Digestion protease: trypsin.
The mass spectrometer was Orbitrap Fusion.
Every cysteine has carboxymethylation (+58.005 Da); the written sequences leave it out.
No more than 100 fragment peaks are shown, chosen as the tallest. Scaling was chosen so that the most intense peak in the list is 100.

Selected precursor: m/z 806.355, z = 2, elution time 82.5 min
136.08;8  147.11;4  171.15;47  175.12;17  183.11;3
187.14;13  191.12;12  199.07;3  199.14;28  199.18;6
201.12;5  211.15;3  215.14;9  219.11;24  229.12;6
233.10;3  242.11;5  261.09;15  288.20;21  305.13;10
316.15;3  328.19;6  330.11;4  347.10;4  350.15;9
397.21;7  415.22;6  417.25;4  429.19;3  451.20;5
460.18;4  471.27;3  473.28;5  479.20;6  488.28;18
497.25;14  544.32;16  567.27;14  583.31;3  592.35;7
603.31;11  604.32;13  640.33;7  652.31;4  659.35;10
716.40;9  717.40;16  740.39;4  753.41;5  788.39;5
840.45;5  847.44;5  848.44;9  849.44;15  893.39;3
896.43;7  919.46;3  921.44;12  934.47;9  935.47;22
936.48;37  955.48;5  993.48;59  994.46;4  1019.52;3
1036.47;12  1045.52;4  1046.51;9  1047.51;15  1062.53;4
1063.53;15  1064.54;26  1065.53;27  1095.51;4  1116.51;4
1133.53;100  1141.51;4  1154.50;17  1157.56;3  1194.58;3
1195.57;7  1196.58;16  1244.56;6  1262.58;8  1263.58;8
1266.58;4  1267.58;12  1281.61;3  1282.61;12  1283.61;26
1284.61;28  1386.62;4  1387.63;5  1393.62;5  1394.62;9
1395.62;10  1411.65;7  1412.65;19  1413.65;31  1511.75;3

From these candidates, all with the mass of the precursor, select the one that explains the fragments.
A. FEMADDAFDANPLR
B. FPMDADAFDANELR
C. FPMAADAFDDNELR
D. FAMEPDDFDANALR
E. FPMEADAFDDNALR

D
Counting the matched b and y ions gives 5 for A, 4 for B, 3 for C, 14 for D and 5 for E.

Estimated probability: 99%
Ions assigned: y1 at 175.12, a2 at 191.12, b2 at 219.11, y2 at 288.20, b3 at 350.15, a4 at 451.20, y4 at 473.28, b4 at 479.20, y5 at 544.32, y10 2+ at 567.27, y6 at 659.35, y8 at 921.44, y9 at 1036.47, y10-NH3 at 1116.51, y10 at 1133.53, y11-H2O at 1244.56, y11 at 1262.58, y11 13C at 1263.58, y12 at 1393.62, y12 13C at 1394.62, y12 13C2 at 1395.62